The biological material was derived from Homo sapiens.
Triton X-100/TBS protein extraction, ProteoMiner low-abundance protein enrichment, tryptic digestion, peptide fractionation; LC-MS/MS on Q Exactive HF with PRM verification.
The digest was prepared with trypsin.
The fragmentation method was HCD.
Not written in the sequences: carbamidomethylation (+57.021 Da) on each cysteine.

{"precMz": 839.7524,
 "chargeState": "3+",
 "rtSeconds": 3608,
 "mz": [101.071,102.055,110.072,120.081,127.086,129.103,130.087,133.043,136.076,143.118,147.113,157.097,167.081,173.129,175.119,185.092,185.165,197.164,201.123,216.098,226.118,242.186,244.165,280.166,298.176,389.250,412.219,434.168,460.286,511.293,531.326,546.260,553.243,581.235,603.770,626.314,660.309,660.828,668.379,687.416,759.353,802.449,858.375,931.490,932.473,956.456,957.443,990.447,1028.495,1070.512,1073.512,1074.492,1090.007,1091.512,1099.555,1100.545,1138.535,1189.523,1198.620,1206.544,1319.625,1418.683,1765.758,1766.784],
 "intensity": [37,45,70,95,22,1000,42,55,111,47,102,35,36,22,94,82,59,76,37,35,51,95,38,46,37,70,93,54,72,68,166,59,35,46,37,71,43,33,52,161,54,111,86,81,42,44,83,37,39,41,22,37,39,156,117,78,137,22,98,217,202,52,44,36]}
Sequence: KIPSLN(deam)VDCAVLDCEDGVAANKK - near certain, 99%
Calculated mass: 2516.2251 Da
Share of listed intensity explained: 68%
Cleavages seen: 14 of 22
Fragment ions: y1-H2O 129.10; y11 1206.54; y12 1319.63; y5 531.33; y7 687.42; y10 1091.51; y21 2+ 1138.54; b10 1099.56; y8 802.45; y1 147.11; b11 1198.62; b2 242.19; internal PS 185.09; y9 931.49; y4 460.29; y3 389.25; y10 2+ 546.26; imm(C(cam)) 133.04; y21 3+ 759.35; y13 1418.68; internal IPS-H2O 280.17; imm(E) 102.06; y12 2+ 660.31; y1-NH3 130.09; y20 2+ 1090.01; b9 1028.50; internal SL 201.12; y11 2+ 603.77; internal IPS 298.18; y10-NH3 1074.49; internal PS-H2O 167.08; internal GV 157.10; y11-NH3 1189.52; y10-H2O 1073.51; internal SL-CO 173.13